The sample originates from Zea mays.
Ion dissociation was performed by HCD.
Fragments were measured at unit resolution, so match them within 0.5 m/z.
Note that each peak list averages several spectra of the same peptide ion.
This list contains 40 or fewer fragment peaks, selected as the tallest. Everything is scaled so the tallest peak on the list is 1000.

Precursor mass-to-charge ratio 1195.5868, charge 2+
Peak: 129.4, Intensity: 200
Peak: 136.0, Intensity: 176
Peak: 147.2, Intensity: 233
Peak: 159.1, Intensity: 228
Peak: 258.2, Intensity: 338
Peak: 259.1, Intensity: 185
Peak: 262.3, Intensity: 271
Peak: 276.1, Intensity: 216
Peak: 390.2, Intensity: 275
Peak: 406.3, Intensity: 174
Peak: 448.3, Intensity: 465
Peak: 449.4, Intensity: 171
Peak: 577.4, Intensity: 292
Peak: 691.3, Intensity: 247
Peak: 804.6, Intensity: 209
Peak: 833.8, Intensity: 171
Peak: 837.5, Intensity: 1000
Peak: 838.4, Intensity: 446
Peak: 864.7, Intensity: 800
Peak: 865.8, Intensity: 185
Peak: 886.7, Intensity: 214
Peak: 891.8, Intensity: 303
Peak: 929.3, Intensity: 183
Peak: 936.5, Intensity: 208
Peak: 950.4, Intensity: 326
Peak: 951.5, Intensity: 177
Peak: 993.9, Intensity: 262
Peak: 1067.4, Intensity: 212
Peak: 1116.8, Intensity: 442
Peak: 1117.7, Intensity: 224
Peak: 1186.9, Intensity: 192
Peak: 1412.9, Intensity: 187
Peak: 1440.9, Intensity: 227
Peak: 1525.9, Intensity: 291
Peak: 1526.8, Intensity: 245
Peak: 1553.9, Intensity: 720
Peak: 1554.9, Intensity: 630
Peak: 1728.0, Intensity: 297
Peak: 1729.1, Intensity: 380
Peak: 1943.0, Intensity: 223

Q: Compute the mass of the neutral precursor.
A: The neutral mass is 2389.159 Da, from (m/z − 1.00728) × 2.

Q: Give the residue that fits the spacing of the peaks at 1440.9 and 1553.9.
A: The spacing of 113.0 matches leucine or isoleucine (L/I), whose residue mass is 113.1.

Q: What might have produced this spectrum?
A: SAVFEEPAERPAGVLPYEWDK
ID confidence: 0.99

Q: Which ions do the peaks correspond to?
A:
* 147.2 = y1
* 262.3 = y2
* 448.3 = y3
* 577.4 = y4
* 837.5 = y6
* 950.4 = y7
* 1728.0 = y15
* 864.7 = y15(2+)
* 929.3 = y16(2+)
* 993.9 = y17(2+)
* 1067.4 = y18(2+)
* 258.2 = b3
* 1440.9 = b14
* 1553.9 = b15
* 1943.0 = b18
* 1412.9 = y12-H2O
* 1525.9 = a15
* 1116.8 = y19(2+) or b10
* 1186.9 = prec-H2O(2+)
* 136.0 = Y immonium
* 449.4 = y3 13C
* 838.4 = y6 13C
* 951.5 = y7 13C
* 1554.9 = b15 13C
* 1729.1 = y15 13C